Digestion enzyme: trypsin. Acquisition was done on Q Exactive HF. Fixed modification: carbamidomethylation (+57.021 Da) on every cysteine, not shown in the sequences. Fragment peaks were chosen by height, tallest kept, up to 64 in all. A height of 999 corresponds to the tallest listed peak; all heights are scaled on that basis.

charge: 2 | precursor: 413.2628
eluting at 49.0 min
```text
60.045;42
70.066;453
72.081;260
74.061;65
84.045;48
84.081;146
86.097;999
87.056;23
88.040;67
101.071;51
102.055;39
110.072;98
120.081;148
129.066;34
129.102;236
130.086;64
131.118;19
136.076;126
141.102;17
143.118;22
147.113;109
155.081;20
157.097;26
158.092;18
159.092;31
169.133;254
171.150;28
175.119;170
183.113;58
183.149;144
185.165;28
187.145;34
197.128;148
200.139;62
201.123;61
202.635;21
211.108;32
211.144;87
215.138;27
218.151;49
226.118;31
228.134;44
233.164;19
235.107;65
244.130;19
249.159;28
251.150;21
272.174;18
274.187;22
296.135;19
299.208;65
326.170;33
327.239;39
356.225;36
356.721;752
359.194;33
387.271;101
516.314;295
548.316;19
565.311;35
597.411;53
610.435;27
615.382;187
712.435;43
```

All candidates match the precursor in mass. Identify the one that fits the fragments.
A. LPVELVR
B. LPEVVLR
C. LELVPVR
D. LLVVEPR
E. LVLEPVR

LPVELVR, labeled A. Matched b and y ions by option: 8 for A, 6 for B, 5 for C, 4 for D and 4 for E.

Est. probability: 99%
Peak identities:
86.097,L/I immonium
356.721,y6^2
70.066,P immonium
516.314,y4
72.081,V immonium
169.133,internal PV-28
615.382,y5
175.119,y1
197.128,internal PV
183.149,a2
387.271,y3
211.144,b2
84.045,E-18 immonium
712.435,y6
102.055,E immonium
326.170,internal PVE
274.187,y2
158.092,y1-17